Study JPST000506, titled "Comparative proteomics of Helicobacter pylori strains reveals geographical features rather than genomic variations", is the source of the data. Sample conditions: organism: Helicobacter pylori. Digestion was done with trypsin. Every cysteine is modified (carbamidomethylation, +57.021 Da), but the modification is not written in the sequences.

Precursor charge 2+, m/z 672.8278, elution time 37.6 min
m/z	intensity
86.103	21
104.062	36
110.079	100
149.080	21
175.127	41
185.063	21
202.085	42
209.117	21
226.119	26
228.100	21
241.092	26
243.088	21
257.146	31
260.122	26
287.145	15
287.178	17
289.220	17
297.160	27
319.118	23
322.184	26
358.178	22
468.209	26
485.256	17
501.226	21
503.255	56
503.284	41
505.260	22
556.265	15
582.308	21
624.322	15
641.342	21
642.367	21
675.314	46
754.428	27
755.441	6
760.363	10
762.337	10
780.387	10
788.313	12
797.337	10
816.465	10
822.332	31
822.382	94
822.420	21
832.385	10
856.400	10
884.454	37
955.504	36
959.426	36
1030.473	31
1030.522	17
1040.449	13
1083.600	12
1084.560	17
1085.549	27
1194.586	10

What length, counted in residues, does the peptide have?
12 amino acid residues.

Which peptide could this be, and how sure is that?
NSIAHFGDQAER (99%)

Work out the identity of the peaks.
202.085: b2
287.178: a3
297.160: b3-H2O
358.178: y3-NH3
485.256: y4-H2O
503.255: y4
505.260: b5-H2O
675.314: y6
822.382: y7
959.426: y8
1030.473: y9

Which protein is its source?
Outer membrane protein (C2842_00145, A0AAC8MZ80, Helicobacter pylori), residues 428 to 439 (not unique: other genes encoding it, 3).

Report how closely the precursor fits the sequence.
m/z calculated: 672.8182. Resulting error: +14.3 ppm.

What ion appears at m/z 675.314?
m/z: 675.314 | Ion: y6 | Description: the last 6 residues (GDQAER), charge 1+

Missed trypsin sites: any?
It has none.